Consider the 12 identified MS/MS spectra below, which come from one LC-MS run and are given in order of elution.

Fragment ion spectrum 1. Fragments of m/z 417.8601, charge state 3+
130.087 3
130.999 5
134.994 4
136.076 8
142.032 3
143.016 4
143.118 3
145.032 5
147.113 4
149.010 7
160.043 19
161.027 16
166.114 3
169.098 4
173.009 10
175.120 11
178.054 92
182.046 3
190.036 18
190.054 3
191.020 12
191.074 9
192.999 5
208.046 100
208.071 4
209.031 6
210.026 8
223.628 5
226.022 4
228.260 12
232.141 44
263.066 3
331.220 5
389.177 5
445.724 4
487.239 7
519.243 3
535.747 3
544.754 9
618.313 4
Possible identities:
  VDM[+15.9949]ITDDDRR (0.90)
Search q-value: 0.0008
Peaks accounted for:
166.11	y2^2
175.12	y1
223.63	y3^2
331.22	y2
389.18	y6^2
445.72	y7^2
487.24	y8-64^2
519.24	y8^2

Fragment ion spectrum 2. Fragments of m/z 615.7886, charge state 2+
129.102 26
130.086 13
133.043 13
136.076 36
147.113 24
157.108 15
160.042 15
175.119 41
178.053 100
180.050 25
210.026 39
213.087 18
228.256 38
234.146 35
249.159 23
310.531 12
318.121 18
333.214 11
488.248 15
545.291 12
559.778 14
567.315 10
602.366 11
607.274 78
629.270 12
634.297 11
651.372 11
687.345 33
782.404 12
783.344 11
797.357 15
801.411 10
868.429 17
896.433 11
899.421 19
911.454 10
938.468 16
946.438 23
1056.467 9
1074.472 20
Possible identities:
  RQYGEYVC[+57.0215]R (0.99)
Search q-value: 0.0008
Peaks accounted for:
133.04	imm. C(cam)
136.08	imm. Y
157.11	y1-18
175.12	y1
318.12	y2-17
607.27	prec-17^2
634.30	b5
783.34	y6
797.36	b6
868.43	a7
896.43	b7
1056.47	b8
1074.47	y8

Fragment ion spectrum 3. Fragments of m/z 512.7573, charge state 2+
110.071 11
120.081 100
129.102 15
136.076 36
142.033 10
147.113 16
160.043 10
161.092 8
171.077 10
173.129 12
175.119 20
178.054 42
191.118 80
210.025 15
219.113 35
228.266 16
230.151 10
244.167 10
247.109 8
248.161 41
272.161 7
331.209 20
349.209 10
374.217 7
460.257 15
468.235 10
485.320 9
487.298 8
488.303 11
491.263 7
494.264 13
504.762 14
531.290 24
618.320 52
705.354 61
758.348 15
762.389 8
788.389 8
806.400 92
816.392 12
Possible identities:
  AFTSSAEVGR (0.99)
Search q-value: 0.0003
Peaks accounted for:
120.08	imm. F
175.12	y1
191.12	a2
219.11	b2
331.21	y3
460.26	y4
468.24	y9-18^2
531.29	y5
618.32	y6
705.35	y7
788.39	y8-18
806.40	y8

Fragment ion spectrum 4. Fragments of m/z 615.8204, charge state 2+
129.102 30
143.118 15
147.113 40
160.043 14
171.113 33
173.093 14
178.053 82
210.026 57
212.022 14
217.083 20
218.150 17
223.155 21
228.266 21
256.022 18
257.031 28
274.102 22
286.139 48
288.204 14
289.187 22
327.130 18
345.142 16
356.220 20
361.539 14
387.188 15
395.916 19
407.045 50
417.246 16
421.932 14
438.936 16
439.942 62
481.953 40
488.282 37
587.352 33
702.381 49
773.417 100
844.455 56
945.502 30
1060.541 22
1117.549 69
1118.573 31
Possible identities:
  IGDTAADVAQAAK (0.99)
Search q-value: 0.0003
Peaks accounted for:
129.10	y1-18
143.12	a2
147.11	y1
171.11	b2
173.09	int TA
217.08	int DT
218.15	y2
274.10	int GDT
286.14	b3
289.19	y3
345.14	int GDTA
387.19	b4
417.25	y4
488.28	y5
587.35	y6
702.38	y7
773.42	y8
844.46	y9
945.50	y10
1117.55	y12

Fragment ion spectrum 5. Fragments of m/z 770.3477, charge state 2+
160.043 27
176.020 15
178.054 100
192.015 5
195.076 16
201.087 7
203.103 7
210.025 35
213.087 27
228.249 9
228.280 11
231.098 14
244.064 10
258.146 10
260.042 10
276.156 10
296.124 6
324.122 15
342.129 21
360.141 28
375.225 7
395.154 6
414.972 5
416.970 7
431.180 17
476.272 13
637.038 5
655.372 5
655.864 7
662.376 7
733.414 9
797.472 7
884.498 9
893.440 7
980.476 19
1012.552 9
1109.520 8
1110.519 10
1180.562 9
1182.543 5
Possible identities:
  [+42.0106]-STEAESC[+57.0215]ASVTVEK (0.99)
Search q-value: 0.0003
Protein: Regucalcin (DBV15_06712, A0A4S2KZD4)
Location: 2-15
Peaks accounted for:
203.10	a2
213.09	b2-18
231.10	b2
258.15	y2-18
276.16	y2
342.13	b3-18
360.14	b3
375.23	y3
431.18	b4
476.27	y4
662.38	y6
733.41	y7
893.44	y8
980.48	y9
1109.52	y10
1110.52	y10 iso1
1180.56	y11

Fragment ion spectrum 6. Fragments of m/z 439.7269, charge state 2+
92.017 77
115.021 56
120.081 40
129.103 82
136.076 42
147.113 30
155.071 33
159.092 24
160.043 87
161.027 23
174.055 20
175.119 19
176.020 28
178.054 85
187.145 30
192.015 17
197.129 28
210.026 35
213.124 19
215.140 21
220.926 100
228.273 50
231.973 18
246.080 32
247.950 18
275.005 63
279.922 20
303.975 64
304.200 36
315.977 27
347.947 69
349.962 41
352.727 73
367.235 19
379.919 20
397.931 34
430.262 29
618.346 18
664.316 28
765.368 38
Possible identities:
  LTAWMEK (0.90)
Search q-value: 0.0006
Peaks accounted for:
129.10	y1-18
147.11	y1
159.09	imm. W
187.15	a2
197.13	b2-18
215.14	b2
664.32	y5
765.37	y6

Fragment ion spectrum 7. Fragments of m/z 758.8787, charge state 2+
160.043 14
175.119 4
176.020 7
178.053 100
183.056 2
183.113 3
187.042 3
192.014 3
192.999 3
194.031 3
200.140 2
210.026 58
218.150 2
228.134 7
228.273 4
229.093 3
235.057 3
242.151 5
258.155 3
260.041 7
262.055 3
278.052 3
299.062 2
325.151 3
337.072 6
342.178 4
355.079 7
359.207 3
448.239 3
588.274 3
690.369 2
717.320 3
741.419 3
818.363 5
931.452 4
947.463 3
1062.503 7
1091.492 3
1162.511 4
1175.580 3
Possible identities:
  INNLDEQLETEAK (0.90)
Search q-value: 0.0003
Peaks accounted for:
200.14	a2
218.15	y2
228.13	b2
325.15	b3-17
342.18	b3
448.24	y4
690.37	y6
947.46	y8
1062.50	y9
1175.58	y10

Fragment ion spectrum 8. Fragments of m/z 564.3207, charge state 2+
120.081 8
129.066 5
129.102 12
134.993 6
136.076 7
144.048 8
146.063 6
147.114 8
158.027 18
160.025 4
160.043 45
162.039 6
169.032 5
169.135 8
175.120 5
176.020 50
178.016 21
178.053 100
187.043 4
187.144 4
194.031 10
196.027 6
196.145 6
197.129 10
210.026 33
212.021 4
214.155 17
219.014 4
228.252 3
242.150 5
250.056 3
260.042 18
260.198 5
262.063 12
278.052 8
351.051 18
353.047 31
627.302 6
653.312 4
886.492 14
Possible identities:
  QIPVDSVEIK (0.90)
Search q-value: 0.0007
Peaks accounted for:
129.10	y1-18
147.11	y1
214.16	a2
242.15	b2
260.20	y2
886.49	y8

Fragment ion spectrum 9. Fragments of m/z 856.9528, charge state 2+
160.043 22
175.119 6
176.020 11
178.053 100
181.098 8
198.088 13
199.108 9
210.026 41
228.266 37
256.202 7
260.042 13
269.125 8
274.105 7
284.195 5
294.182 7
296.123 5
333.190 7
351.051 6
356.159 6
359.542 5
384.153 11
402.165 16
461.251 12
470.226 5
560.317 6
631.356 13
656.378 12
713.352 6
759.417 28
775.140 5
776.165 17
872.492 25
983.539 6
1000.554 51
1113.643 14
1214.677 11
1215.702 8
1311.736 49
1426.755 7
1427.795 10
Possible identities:
  AGSADPTIQLQAVQSAR (0.99)
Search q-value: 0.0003
Protein: Importin subunit alpha (LOC112462029, A0A6J1QRW2)
Location: 78-94
Peaks accounted for:
175.12	y1
181.10	int PT-18
198.09	b3-18
199.11	int PT
269.13	b4-18
274.11	int SAD
333.19	y3
384.15	b5-18
402.17	b5
461.25	y4
560.32	y5
631.36	y6
656.38	y12^2
713.35	b8
759.42	y7
872.49	y8
983.54	y9-17
1000.55	y9
1113.64	y10
1214.68	y11
1311.74	y12
1426.76	y13

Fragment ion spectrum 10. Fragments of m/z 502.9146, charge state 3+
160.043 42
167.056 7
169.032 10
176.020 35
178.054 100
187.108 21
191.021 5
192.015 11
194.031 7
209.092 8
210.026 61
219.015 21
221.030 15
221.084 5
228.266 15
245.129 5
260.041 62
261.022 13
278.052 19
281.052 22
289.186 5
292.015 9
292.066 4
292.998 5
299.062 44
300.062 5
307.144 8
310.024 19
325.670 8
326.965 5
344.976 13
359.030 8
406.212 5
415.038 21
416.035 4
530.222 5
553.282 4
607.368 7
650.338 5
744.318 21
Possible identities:
  DVEREDIPFVC[+57.0215]K (0.90)
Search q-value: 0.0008
Peaks accounted for:
187.11	a2
307.14	y2
325.67	y5^2
406.21	y3
553.28	y4
650.34	y5
744.32	b6

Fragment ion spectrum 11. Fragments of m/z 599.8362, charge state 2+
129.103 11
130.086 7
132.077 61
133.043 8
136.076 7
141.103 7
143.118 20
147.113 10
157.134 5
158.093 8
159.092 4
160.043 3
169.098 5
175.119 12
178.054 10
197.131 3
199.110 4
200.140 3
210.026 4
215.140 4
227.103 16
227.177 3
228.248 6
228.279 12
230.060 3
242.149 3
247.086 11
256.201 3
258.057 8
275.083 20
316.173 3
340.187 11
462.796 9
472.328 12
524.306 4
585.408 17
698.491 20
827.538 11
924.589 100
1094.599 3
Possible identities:
  NC[+57.0215]PEIIAILR (0.99)
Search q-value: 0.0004
Peaks accounted for:
133.04	imm. C(cam)
158.09	y1-17
175.12	y1
199.11	int PE-28
227.10	int PE
227.18	int II
247.09	a2
258.06	b2-17
275.08	b2
340.19	int PEI
462.80	y8^2
472.33	y4
524.31	int PEIIA
585.41	y5
698.49	y6
827.54	y7
924.59	y8

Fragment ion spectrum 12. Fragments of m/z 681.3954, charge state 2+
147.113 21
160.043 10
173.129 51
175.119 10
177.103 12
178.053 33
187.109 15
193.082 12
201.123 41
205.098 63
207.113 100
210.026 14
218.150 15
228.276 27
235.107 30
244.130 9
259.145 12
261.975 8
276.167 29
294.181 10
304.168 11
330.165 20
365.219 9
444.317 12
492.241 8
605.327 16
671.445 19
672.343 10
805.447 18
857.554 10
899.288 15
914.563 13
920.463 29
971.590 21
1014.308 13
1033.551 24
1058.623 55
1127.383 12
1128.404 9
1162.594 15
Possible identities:
  FGVSGGSVVQLLAK (0.99)
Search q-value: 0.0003
Protein: 6-phosphogluconolactonase (LOC112454532, A0A6J1PR63)
Location: 38-51
Peaks accounted for:
147.11	y1
177.10	a2
201.12	y2-17
205.10	b2
218.15	y2
244.13	int GVS
304.17	b3
444.32	y4
671.45	y6
857.55	y8
914.56	y9
971.59	y10
1058.62	y11
Likely co-fragmented peptide: SLELDSLLTDTR, 2+, precursor 681.86. Ions: y1 175.12, y2 276.17, b3 330.17, y4 492.24, y5 605.33, y7 805.45, y9 1033.55, y10 1162.59

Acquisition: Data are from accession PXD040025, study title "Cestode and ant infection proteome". Organism of origin: Temnothorax nylanderi. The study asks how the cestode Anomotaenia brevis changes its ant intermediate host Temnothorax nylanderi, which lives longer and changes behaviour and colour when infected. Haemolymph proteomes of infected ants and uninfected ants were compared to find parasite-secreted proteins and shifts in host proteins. For digestion, trypsin was used. These are HCD spectra acquired on Q Exactive HF.